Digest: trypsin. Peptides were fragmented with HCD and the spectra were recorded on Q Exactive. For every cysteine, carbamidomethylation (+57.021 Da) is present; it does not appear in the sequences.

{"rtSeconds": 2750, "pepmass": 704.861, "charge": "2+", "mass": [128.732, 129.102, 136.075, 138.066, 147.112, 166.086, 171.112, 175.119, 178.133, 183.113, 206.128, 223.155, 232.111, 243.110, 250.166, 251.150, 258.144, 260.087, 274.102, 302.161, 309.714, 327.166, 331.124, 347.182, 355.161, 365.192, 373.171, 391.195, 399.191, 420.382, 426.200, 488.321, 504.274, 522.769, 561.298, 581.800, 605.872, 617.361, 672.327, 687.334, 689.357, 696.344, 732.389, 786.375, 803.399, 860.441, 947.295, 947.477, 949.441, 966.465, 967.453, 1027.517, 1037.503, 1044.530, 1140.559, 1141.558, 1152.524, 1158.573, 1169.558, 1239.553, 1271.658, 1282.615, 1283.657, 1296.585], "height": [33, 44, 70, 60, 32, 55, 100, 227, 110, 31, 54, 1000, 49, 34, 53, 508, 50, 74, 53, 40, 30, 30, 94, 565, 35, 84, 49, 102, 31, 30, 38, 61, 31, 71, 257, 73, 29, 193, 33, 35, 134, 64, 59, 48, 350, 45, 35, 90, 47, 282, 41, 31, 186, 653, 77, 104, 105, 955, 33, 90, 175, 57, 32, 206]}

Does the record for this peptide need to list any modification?
No modifications to list.

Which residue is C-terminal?
Arginine, symbol R.

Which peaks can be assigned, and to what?
175.119: y1, 488.321: y4, 617.361: y5, 732.389: y6, 860.441: y7, 947.477: y8, 1044.530: y9, 522.769: y9++, 1158.573: y10, 1271.658: y11, 251.150: b2, 365.192: b3, 1140.559: y10-H2O, 347.182: b3-H2O, 223.155: a2, 696.344: precursor-NH3++, 331.124: int(SQD), 1141.558: y10-H2O 13C

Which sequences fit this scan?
{"HINPSQDELTVR": "almost certain"}

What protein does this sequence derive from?
Adhesion G-protein coupled receptor G2 (ADGRG2, Q8IZP9), residues 558 to 569.

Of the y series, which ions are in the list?
y1, y4, y5, y6, y7, y8, y9, y10 and y11.

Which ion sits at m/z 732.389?
Peak at m/z 732.389, assigned y6: the last 6 residues (DELTVR), charge 1+.